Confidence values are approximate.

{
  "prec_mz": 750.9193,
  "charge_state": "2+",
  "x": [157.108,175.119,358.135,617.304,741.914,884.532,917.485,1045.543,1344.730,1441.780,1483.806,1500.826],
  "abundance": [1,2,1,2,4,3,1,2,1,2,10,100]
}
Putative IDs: {"RPFTDLQQVQLR": "90%"}
Molecular formula: C66H109N21O19
Calculated monoisotopic mass: 1499.8209 Da
Precursor error: +2.1 ppm
Bond coverage: 3 of 11
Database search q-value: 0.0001
Neutral mass: 1499.824 Da
Fragment assignments:
175.119  y1
884.532  y7
1344.730  y11
617.304  b5
157.108  y1-H2O
741.914  parent-H2O^2+
1500.826  parent

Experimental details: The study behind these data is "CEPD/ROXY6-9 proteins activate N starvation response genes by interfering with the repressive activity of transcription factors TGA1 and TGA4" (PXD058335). The sample material stems from Arabidopsis thaliana. The sample: strain: Col-0; material: root; treatment: biotin 150 µM, 1 h; extract: streptavidin pull-down of biotinylated proteins. The protease here was trypsin. Data acquired on Q Exactive HF. Peaks come from MaxQuant's processed lists, in which most multiply charged fragments are given as 1+.